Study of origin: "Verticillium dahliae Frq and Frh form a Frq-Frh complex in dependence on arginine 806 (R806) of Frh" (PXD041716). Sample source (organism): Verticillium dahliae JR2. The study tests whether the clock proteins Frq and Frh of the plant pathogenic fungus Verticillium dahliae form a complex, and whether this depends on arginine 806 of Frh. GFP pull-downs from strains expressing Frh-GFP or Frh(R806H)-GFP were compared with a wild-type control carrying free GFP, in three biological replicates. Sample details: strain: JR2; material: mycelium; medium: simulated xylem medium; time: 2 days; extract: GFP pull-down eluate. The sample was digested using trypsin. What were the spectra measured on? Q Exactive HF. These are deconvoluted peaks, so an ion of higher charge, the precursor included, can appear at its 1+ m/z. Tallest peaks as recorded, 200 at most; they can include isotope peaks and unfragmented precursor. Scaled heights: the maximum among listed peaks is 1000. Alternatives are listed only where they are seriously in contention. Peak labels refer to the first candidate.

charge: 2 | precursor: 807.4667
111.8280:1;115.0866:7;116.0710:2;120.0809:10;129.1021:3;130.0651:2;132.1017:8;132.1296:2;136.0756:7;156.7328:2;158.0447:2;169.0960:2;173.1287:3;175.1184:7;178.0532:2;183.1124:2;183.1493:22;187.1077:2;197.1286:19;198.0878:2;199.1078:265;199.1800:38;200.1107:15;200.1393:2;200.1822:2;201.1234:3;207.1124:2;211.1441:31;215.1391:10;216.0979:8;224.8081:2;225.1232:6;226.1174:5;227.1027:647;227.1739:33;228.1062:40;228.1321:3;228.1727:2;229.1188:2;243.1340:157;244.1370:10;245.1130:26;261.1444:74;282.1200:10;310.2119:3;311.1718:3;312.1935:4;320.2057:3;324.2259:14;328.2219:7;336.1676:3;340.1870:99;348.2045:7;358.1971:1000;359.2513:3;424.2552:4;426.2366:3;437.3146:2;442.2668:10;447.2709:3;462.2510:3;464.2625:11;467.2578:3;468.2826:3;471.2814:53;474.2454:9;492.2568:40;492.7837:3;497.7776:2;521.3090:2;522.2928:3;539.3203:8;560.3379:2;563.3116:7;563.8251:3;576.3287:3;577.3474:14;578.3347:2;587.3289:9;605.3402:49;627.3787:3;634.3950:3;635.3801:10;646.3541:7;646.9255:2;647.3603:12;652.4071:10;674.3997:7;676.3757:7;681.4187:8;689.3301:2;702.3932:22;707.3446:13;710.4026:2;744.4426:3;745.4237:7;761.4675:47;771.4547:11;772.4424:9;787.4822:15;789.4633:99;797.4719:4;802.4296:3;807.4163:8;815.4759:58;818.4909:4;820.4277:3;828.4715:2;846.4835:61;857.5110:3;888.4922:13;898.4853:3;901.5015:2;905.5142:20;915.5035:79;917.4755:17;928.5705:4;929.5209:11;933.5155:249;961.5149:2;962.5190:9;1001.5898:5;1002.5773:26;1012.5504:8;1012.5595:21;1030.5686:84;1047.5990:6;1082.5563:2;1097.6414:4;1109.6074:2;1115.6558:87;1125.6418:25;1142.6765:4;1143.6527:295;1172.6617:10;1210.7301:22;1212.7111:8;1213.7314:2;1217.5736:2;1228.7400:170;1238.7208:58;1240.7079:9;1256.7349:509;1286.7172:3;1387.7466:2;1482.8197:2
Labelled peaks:
132.1017,y1+
261.1444,y2+
358.1971,y3+
471.2814,y4+
681.4187,y6+
1172.6617,y11+
1286.7172,y12+
1387.7466,y13+
227.1739,b2+
328.2219,b3+
442.2668,b4+
539.3203,b5+
652.4071,b6+
789.4633,b7+
846.4835,b8+
933.5155,b9+
467.2578,b9++
1030.5686,b10+
1143.6527,b11+
1256.7349,b12+
1482.8197,b14+
243.1340,y2-H2O+
340.1870,y3-H2O+
310.2119,b3-H2O+
424.2552,b4-H2O+
521.3090,b5-H2O+
522.2928,b5-NH3+
634.3950,b6-H2O+
635.3801,b6-NH3+
771.4547,b7-H2O+
772.4424,b7-NH3+
828.4715,b8-H2O+
915.5035,b9-H2O+
1012.5595,b10-H2O+
1125.6418,b11-H2O+
1238.7208,b12-H2O+
199.1800,a2+
761.4675,a7+
818.4909,a8+
905.5142,a9+
1002.5773,a10+
1115.6558,a11+
1228.7400,a12+
183.1493,int PL-CO
197.1286,int LT-H2O
198.0878,int TN-H2O
199.1078,int PE-CO
211.1441,int PL
215.1391,int LT
216.0979,int TN
227.1027,int PE
282.1200,int HGS
324.2259,int PLL
348.2045,int PLH
426.2366,int LTNP
492.2568,int PLHGS
200.1107,int PE-CO isotope
200.1822,a2+ isotope
228.1062,int PE isotope
244.1370,y2-H2O+ isotope
Sequences that fit:
1. LLTNPLHGSPLLPEL (secure, 99%)
Elemental formula: C75H124N18O21; Precursor error: +0.0 ppm; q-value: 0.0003; Order not shown by the fragments: none